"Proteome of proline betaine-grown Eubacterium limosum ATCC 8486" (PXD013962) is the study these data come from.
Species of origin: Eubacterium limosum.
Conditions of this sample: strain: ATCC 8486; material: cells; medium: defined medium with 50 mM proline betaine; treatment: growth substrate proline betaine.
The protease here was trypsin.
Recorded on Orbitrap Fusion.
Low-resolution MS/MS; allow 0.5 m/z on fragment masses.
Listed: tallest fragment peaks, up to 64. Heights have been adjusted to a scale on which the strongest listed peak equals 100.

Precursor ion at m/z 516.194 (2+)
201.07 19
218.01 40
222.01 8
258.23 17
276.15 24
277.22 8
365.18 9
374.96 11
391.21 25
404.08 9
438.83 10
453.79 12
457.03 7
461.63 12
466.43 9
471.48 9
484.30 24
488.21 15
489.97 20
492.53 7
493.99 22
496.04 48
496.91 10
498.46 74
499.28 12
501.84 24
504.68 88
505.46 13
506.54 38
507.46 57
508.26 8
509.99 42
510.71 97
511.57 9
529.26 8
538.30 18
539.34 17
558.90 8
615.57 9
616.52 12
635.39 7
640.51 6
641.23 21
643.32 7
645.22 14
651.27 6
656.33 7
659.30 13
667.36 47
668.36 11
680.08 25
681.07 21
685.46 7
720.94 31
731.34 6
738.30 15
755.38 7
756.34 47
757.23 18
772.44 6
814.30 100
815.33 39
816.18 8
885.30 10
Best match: GC[Carbamidomethyl]M[Oxidation]EFDEK
Reliability: almost certain, 99%
Also possible: none
Molecular formula: C41H62N10O17S2
Theoretical neutral mass: 1030.3736 Da
Cleavages seen: 6 of 7
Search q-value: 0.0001
Order not fixed by the main ion series: G1-C2
Peaks accounted for:
276.15 → y2
391.21 → y3
538.30 → y4
667.36 → y5
814.30 → y6
218.01 → b2
365.18 → b3
641.23 → b5
756.34 → b6
885.30 → b7
738.30 → b6-H2O
507.46 → prec-H2O²⁺
668.36 → y5 13C
757.23 → b6 13C
815.33 → y6 13C